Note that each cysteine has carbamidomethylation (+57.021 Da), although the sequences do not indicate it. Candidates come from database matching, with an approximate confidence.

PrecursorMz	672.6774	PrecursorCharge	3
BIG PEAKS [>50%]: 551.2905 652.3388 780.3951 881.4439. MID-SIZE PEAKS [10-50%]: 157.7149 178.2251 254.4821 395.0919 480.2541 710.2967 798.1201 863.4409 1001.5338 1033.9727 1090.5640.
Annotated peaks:
480.2541 → y4
551.2905 → y5 +A
652.3388 → y6 +T
780.3951 → y7 +Q
881.4439 → y8 +T
863.4409 → y8-18
1090.5640 → y11-18
Ranking:
* FFNGEVTLGGLTQTASAFR: 90%
Modifications: none
Chemical formula: C91H138N24O28
Share of listed intensity explained: 66%
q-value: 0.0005
Protein: ABC transporter domain protein (MSMEI_3568, I7GA58)
Protein positions: 357-375
Precursor neutral mass: 2015.010 Da
Order taken from the database: F1-L11, S16-R19

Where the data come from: Sample species: Mycolicibacterium smegmatis. Recorded for this sample: material: cells; genotype: CarD-FLAG; treatment: anhydrotetracycline induction; dose: 1 ng/mL anhydrotetracycline; time: stationary phase (24 h); medium: Middlebrook 7H9 with 0.2% glycerol and 0.05% Tween 80; extract: anti-FLAG immunoprecipitation eluate. The protease used was trypsin. Spectra were acquired by HCD fragmentation; the instrument was Orbitrap Fusion Lumos.